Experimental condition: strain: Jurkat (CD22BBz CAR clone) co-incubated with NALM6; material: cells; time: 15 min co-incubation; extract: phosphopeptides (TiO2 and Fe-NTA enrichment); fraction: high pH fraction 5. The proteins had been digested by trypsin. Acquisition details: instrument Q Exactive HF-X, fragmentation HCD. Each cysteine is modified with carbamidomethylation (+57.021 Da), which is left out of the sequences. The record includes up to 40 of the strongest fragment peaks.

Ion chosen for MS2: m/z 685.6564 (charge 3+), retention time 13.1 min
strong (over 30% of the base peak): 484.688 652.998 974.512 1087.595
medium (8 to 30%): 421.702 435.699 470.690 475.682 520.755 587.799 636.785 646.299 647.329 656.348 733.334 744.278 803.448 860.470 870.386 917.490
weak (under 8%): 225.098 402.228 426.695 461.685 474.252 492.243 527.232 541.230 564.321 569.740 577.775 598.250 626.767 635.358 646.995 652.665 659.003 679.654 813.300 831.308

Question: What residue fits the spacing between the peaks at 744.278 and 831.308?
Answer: Peak-to-peak difference 87.030; matches serine (S), residue mass 87.032.

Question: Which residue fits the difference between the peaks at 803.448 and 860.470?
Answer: The distance between the peaks is 57.022, which fits the residue mass of glycine (G), 57.021.

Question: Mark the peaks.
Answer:
- 225.10: SH internal
- 402.23: y9(2+)
- 435.70: b8-98(2+)
- 474.25: b4-98
- 475.68: b8-18(2+)
- 484.69: b8(2+)
- 492.24: b9-98(2+)
- 520.76: b10-98(2+)
- 541.23: b9(2+)
- 564.32: y6
- 569.74: b10(2+)
- 577.78: b12-98(2+)
- 598.25: b11(2+)
- 626.77: b12(2+)
- 635.36: y7
- 646.30: b6-98
- 653.00: p-98(3+)
- 656.35: y15(2+)
- 679.65: p-18(3+)
- 733.33: b7-98
- 744.28: b6
- 803.45: y9
- 813.30: b7-18
- 831.31: b7
- 860.47: y10
- 870.39: b8-98
- 917.49: y11
- 974.51: y12
- 1087.60: y13

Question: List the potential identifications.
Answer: {"R(+6.02)QNS(+79.97)GDSHLGGGPAATAGGPR(+6.02)": "99%"}

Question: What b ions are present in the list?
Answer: b6, b7, b8, b9, b10, b11 and b12.

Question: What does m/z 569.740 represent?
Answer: m/z 569.740 is identified as b10(2+), representing the first 10 residues (RQNSGDSHLG), charge 2+.